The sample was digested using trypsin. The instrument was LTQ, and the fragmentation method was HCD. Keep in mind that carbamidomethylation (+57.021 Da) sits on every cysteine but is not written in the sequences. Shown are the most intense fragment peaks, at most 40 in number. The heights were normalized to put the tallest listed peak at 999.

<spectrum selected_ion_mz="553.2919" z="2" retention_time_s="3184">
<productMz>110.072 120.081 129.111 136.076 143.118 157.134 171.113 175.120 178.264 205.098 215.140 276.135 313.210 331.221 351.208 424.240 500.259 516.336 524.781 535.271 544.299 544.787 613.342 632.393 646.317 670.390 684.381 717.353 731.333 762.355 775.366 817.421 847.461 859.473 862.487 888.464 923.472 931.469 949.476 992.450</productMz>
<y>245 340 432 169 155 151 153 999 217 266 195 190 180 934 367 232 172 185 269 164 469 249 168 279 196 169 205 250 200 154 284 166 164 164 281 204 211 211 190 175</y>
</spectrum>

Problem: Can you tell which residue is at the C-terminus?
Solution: Arginine, i.e. R.

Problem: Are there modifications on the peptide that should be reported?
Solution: The answer is no.

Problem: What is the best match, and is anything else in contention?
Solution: FGAEALADRR (prob. 99%)

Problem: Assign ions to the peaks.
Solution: 175.120 y1; 331.221 y2; 351.208 y6++; 205.098 b2; 276.135 b3; 775.366 b8; 931.469 b9; 313.210 y2-H2O; 500.259 y4-NH3; 613.342 y5-NH3; 684.381 y6-NH3; 120.081 imm. F